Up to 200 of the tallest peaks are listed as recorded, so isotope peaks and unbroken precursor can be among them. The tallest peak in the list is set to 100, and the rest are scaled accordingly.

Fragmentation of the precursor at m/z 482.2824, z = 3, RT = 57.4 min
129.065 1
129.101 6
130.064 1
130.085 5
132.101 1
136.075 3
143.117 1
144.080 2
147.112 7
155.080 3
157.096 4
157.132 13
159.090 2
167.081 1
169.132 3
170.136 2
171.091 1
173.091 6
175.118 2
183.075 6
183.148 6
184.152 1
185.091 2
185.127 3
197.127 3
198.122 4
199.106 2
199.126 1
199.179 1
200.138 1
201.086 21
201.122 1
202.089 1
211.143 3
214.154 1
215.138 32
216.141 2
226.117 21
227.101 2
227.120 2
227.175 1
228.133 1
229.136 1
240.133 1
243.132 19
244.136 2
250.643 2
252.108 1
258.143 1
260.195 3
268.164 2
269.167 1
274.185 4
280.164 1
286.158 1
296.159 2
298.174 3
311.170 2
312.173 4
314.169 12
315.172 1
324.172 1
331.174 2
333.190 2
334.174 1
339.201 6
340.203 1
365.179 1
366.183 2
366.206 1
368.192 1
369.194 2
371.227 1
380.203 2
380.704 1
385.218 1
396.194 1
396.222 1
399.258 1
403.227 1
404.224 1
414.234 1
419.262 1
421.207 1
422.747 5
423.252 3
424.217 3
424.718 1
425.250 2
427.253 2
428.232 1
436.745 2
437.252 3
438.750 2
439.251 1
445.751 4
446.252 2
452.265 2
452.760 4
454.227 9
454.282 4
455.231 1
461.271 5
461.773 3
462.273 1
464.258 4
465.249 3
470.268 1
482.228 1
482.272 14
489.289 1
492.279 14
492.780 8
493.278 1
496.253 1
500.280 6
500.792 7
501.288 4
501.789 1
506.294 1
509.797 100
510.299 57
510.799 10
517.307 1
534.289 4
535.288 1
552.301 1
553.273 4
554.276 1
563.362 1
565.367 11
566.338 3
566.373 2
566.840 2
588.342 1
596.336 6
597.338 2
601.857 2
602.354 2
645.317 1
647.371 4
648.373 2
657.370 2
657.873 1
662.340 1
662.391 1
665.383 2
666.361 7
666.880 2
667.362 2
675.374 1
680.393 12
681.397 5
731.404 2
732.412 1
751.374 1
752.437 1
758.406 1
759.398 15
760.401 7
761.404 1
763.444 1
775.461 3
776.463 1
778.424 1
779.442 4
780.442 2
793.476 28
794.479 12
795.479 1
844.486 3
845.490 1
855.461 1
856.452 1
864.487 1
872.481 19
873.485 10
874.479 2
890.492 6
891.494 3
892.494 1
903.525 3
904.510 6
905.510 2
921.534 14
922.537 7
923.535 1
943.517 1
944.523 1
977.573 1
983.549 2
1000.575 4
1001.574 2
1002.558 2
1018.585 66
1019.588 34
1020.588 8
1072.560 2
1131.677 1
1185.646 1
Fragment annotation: 147.112 y1, 260.195 y2, 565.367 y4, 680.393 y5, 793.476 y6, 921.534 y7, 461.271 y7++, 1018.585 y8, 509.797 y8++, 1131.677 y9, 566.338 y9++, 601.857 y10++, 243.132 b2, 314.169 b3, 427.253 b4, 1185.646 b10, 129.101 y1-H2O, 130.085 y1-NH3, 775.461 y6-H2O, 903.525 y7-H2O, 904.510 y7-NH3, 452.265 y7-H2O++, 452.760 y7-NH3++, 1000.575 y8-H2O, 500.792 y8-H2O++, 657.370 y11-H2O++, 296.159 b3-H2O, 506.294 b5-H2O, 215.138 a2, 399.258 a4, 157.132 internal AI-CO, 173.091 internal EA-CO, 183.075 internal EA-H2O, 183.148 internal IP-CO, 185.127 internal AI, 198.122 internal PQ-CO, 201.086 internal EA, 211.143 internal IP, 226.117 internal PQ, 258.143 internal DK[Methyl], 339.201 internal IPQ, 371.227 internal IDK[Methyl], 419.262 internal K[Methyl]YL, 421.207 internal DK[Methyl]Y, 454.227 internal PQID, 534.289 internal IDK[Methyl]Y, 596.336 internal PQIDK[Methyl], 759.398 internal PQIDK[Methyl]Y, 136.075 imm Y, 184.152 internal IP-CO isotope, 199.126 internal PQ-CO isotope, 202.089 internal EA isotope, 216.141 a2 isotope, 227.120 internal PQ isotope, 244.136 b2 isotope, 315.172 b3 isotope, 340.203 internal IPQ isotope, 455.231 internal PQID isotope, 461.773 y7++ isotope, 462.273 y7++ 2nd isotope, 510.299 y8++ isotope, 510.799 y8++ 2nd isotope, 535.288 internal IDK[Methyl]Y isotope, 566.373 y4 isotope, 566.840 y9++ isotope, 597.338 internal PQIDK[Methyl] isotope, 602.354 y10++ isotope, 657.873 y11-H2O++ isotope, 681.397 y5 isotope, 760.401 internal PQIDK[Methyl]Y isotope, 761.404 internal PQIDK[Methyl]Y 2nd isotope, 776.463 y6-H2O isotope, 794.479 y6 isotope, 795.479 y6 2nd isotope, 905.510 y7-NH3 isotope, 922.537 y7 isotope, 923.535 y7 2nd isotope, 1001.574 y8-H2O isotope, 1019.588 y8 isotope, 1020.588 y8 2nd isotope
Peptide: IEAIPQIDK[Methyl]YLK
Certainty: good, 85%
Runners-up: other [speculative, 15%]
Modifications: methylation on K9
Elemental formula: C68H113N15O19
Calculated mass: 1443.8337 Da
Explained intensity: 71%
Protein: Glutathione S-transferase class-mu 26 kDa isozyme (P08515)
Location: 183-194
Organism: Schistosoma japonicum
Precursor neutral mass: 1443.825 Da

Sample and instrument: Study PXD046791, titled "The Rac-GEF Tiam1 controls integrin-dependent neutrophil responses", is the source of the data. Sample source (organism): Mus musculus. The study asks how the Rac-GEF Tiam1 controls neutrophil adhesion, migration and effector responses. Proteins binding nucleotide-free GST-Rac1-G15A were pulled down from fMLP-stimulated wild type and Tiam1 knockout mouse neutrophils and identified by mass spectrometry. Protease for the digest: trypsin. Instrument: Orbitrap Fusion Lumos, HCD.